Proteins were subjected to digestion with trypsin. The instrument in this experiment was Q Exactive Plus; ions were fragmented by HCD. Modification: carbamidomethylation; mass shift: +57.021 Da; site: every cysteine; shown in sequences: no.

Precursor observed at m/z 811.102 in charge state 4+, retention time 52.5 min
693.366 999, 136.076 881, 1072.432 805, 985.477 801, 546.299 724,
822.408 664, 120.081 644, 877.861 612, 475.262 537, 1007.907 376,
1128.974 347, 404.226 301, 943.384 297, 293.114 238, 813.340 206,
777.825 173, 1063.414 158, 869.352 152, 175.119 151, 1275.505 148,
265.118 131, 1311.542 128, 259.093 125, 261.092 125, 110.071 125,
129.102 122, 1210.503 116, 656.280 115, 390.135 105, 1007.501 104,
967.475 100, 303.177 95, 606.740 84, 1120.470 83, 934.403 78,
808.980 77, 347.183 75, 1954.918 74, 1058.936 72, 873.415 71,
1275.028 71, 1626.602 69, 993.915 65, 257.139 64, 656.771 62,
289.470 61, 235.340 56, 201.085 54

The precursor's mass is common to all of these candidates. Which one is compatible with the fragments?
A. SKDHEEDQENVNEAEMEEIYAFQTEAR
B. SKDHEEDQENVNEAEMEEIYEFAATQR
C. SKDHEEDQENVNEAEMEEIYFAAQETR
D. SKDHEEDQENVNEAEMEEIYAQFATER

Answer: B (SKDHEEDQENVNEAEMEEIYEFAATQR). Tally of matched b and y ions: 14 for A, 21 for B, 14 for C and 14 for D.

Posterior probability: 0.99
Identified fragments: 110.071 is Imm-H; 120.081 is Imm-F; 136.076 is Imm-Y; 175.119 is y1+; 259.093 is int EE; 261.092 is int EM; 265.118 is int YE-CO; 293.114 is int YE; 303.177 is y2+; 347.183 is y6++; 390.135 is int EME; 404.226 is y3+; 475.262 is y4+; 546.299 is y5+; 606.740 is b10++; 656.280 is b11++; 693.366 is y6+; 777.825 is b13++; 813.340 is b14++; 822.408 is y7+; 869.352 is b15-NH3++; 877.861 is b15++; 943.384 is b16++; 967.475 is y8-H2O+; 985.477 is y8+; 1007.907 is b17++; 1063.414 is b18-H2O++; 1072.432 is b18++; 1120.470 is b19-NH3++; 1128.974 is b19++; 1210.503 is b20++; 1275.028 is b21++; 1311.542 is b11+